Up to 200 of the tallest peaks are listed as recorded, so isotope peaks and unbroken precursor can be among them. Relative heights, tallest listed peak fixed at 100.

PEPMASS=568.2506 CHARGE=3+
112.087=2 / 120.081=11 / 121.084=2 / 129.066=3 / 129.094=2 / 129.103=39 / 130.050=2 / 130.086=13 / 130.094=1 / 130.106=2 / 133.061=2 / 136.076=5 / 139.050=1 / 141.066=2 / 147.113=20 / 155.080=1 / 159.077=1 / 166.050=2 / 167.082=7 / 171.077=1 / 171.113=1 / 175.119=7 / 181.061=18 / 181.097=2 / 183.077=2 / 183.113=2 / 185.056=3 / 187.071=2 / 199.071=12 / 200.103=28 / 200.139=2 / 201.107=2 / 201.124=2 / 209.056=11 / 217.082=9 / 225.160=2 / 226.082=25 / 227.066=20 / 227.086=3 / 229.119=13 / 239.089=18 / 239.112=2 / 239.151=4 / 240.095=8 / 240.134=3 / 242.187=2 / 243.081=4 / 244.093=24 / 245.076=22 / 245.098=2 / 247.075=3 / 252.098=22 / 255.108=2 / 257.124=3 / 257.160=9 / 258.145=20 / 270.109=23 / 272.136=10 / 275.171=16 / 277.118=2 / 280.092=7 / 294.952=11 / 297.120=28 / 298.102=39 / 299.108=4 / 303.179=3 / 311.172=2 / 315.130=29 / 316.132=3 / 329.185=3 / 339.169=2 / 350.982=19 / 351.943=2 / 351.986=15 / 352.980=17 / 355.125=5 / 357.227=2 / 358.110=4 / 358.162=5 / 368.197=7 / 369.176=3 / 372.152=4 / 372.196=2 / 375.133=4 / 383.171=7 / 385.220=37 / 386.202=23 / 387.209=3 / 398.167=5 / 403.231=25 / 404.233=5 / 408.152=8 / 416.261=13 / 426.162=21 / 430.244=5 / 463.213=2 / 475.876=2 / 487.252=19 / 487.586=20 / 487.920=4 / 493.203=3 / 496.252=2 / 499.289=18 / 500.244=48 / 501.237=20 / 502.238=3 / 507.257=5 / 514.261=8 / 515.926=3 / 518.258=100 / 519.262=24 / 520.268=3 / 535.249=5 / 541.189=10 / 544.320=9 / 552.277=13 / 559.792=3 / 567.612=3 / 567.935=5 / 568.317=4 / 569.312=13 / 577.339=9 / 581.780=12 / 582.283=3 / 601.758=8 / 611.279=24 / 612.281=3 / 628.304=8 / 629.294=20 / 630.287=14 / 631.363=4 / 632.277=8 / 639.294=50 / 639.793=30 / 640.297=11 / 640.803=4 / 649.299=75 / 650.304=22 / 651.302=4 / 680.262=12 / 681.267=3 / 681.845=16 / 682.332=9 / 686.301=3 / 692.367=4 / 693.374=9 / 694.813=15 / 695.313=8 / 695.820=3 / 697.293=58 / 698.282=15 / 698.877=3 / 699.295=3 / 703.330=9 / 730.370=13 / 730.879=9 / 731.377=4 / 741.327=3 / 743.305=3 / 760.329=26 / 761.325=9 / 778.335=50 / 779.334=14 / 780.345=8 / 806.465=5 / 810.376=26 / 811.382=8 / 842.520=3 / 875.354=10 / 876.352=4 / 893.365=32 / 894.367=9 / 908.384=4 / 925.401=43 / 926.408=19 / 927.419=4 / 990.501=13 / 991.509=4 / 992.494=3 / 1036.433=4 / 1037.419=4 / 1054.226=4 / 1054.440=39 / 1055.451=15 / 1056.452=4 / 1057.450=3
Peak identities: 147.113 y1 +K, 275.171 y2 +Q, 403.231 y3 +Q, 518.258 y4 +D, 649.299 y5 +M, 778.335 y6 +E, 893.365 y7 +D, 581.780 y9++ +RL, 639.294 y10++ +D, 703.330 y11++ +Q, 227.066 b2 +[Gln->pyro-Glu]-QD, 298.102 b3 +A, 426.162 b4 +Q, 541.189 b5 +D, 697.293 b6 +R, 810.376 b7 +L, 925.401 b8 +D, 1054.440 b9 +E, 129.103 y1-H2O, 130.086 y1-NH3, 257.160 y2-H2O, 258.145 y2-NH3, 385.220 y3-H2O, 386.202 y3-NH3, 500.244 y4-H2O, 632.277 y5-NH3, 760.329 y6-H2O, 875.354 y7-H2O, 630.287 y10-H2O++, 694.813 y11-NH3++, 209.056 b2-H2O, 280.092 b3-H2O, 408.152 b4-H2O, 680.262 b6-NH3, 908.384 b8-NH3, 1036.433 b9-H2O, 1037.419 b9-NH3, 199.071 a2, 270.109 a3, 398.167 a4, 159.077 int DA-CO, 187.071 int DA, 200.103 int AQ, 201.124 int LD-CO, 217.082 int DE-CO, 229.119 int LD, 244.093 int QD, 245.076 int DE, 247.075 int MD, 257.124 int QQ, 272.136 int DR, 315.130 int DAQ, 358.162 int LDE, 372.152 int DQQ, 375.133 int MDQ, 514.261 int RLDE, 112.087 R-NH3 immonium, 201.107 int AQ M+1, 245.098 int QD M+1, 299.108 b3 M+1, 316.132 int DAQ M+1, 387.209 y3-NH3 M+1, 404.233 y3 M+1, 519.262 y4 M+1, 520.268 y4 M+2, 582.283 y9++ M+1, 639.793 y10++ M+1, 640.297 y10++ M+2, 640.803 y10++ M+3, 650.304 y5 M+1, 651.302 y5 M+2, 681.267 b6-NH3 M+1, 695.313 y11-NH3++ M+1, 695.820 y11-NH3++ M+2, 779.334 y6 M+1, 780.345 y6 M+2, 811.382 b7 M+1, 876.352 y7-H2O M+1, 894.367 y7 M+1, 926.408 b8 M+1, 927.419 b8 M+2, 1055.451 b9 M+1, 1056.452 b9 M+2, 1057.450 b9 M+3
Matches:
  [Gln->pyro-Glu]-QDAQDRLDEMDQQK, probability 99%
PTMs: cyclisation to pyroglutamate on the N-terminus | Monoisotopic mass: 1701.7264 Da | Precursor mass error: +2.1 ppm | From protein: Epidermal growth factor receptor substrate 15-like 1 (EPS15L1, Q9UBC2) | Residues: 443-456 | Species: Homo sapiens | Measured neutral mass: 1701.730 Da | Order taken from the database: Q1-D2

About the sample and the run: This one is from Homo sapiens. Protease used: trypsin. Precursor fragmentation: HCD.